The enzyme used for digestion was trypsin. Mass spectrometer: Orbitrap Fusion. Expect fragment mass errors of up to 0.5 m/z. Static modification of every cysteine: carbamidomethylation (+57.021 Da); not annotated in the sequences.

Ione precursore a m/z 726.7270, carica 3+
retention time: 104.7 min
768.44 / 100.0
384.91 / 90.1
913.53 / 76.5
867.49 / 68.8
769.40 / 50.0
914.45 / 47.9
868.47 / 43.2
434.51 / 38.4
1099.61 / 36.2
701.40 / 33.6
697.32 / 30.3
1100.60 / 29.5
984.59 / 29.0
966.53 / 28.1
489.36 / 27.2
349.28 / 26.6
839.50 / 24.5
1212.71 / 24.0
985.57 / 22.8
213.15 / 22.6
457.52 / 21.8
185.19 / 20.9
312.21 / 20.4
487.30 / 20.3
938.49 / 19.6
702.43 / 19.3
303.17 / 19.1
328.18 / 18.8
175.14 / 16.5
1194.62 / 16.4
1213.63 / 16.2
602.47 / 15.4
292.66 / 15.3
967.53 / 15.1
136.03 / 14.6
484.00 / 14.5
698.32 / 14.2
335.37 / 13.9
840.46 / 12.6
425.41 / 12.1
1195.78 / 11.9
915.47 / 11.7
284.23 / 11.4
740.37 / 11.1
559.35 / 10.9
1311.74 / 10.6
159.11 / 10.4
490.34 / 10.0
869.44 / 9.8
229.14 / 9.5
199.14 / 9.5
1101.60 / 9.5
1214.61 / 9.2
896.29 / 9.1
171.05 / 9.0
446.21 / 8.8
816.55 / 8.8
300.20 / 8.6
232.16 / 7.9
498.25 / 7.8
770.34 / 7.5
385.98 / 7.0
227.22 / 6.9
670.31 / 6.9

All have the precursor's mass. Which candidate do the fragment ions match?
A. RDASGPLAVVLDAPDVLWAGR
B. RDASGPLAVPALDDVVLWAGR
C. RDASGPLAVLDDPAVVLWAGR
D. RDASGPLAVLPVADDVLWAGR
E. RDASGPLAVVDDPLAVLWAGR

Answer: A (RDASGPLAVVLDAPDVLWAGR).

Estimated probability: 99%
Explained peaks:
768.44	b8+
384.91	b8++
913.53	y8+
867.49	b9+
769.40	b8+ isotope
914.45	y8+ isotope
868.47	b9+ isotope
434.51	b9++
1099.61	y10+
701.40	y6+
697.32	b7+
1100.60	y10+ isotope
984.59	y9+
966.53	b10+ or y9-H2O+
489.36	y4+
349.28	b7++
839.50	a9+
1212.71	y11+
985.57	y9+ isotope
457.52	y8++
487.30	b5+
938.49	b18++
702.43	y6+ isotope
303.17	y3+
175.14	y1+
1194.62	b12+ or y11-H2O+
1213.63	y11+ isotope
602.47	y5+
292.66	b6++
484.00	b10++
698.32	b7+ isotope
1311.74	y12+
159.11	imm. W
490.34	y4+ isotope
816.55	y7+
232.16	y2+